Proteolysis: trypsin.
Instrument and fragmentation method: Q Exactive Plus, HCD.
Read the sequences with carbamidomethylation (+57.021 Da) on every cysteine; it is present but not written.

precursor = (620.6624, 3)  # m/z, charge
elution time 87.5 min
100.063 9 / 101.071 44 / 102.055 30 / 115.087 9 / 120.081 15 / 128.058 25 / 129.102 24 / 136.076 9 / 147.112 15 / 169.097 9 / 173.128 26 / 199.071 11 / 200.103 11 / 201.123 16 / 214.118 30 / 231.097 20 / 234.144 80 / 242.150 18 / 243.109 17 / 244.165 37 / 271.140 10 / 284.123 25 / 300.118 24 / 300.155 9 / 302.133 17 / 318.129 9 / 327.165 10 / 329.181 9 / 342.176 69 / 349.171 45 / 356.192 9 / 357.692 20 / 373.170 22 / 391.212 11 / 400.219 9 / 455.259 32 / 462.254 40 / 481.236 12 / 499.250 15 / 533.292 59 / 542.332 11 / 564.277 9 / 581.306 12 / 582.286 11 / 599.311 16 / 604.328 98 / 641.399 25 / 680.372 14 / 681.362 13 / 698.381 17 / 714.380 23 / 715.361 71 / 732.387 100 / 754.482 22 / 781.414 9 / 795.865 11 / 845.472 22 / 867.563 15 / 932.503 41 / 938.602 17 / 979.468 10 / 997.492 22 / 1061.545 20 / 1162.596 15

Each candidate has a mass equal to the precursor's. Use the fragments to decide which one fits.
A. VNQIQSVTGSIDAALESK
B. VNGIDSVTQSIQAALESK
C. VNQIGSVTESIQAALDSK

Answer C: VNQIGSVTESIQAALDSK.

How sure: secure
Marked peaks: y7 at 732.39, y6 at 604.33, y2 at 234.14, y7-NH3 at 715.36, b3 at 342.18, y5 at 533.29, y3 at 349.17, imm(Q) at 101.07, y9 at 932.50, y4 at 462.25, b4 at 455.26, b2 at 214.12, imm(E) at 102.06, internal VT-CO at 173.13, y1-H2O at 129.10, internal TES-H2O at 300.12, y7-H2O at 714.38, y8 at 845.47, b10-H2O at 997.49, y7-H2O(2+) at 357.69, internal TE at 231.10, y10 at 1061.55, internal QI at 242.15, internal NQ at 243.11, b7 at 698.38, internal VT at 201.12, b6 at 599.31, y1 at 147.11, y11 at 1162.60, b7-H2O at 680.37, b6-H2O at 581.31, b6-NH3 at 582.29, internal QA at 200.10, internal QAA at 271.14, internal SIQA at 400.22, b8-H2O at 781.41, internal TES at 318.13, internal ALD at 300.16, internal SIQ at 329.18, internal NQI at 356.19